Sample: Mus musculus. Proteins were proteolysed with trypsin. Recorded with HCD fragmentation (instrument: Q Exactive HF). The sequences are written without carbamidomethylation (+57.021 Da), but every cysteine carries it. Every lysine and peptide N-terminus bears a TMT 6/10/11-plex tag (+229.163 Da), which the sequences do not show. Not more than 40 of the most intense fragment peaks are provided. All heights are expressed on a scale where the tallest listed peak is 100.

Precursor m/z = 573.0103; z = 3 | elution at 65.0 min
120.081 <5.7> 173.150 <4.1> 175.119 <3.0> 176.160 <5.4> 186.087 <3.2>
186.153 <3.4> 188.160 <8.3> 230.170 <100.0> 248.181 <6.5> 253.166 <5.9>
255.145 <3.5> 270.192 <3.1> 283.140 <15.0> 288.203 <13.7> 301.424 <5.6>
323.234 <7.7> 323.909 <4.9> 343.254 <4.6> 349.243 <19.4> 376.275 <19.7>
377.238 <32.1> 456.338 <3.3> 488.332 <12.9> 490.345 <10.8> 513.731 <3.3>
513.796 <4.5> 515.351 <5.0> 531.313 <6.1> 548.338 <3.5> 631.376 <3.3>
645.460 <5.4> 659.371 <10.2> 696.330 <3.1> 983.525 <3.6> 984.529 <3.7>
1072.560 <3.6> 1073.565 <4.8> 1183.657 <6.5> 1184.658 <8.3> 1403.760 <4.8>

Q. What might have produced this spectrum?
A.
1) FPGQLNADLRK: 99%

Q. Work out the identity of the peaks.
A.
- 376.275: y1
- 645.460: y3
- 323.234: y3++
- 377.238: b1
- 531.313: b3
- 659.371: b4
- 1072.560: b8
- 515.351: y2-NH3
- 349.243: a1
- 631.376: a4
- 283.140: int PGQ
- 120.081: imm F
- 230.170: cleaved tag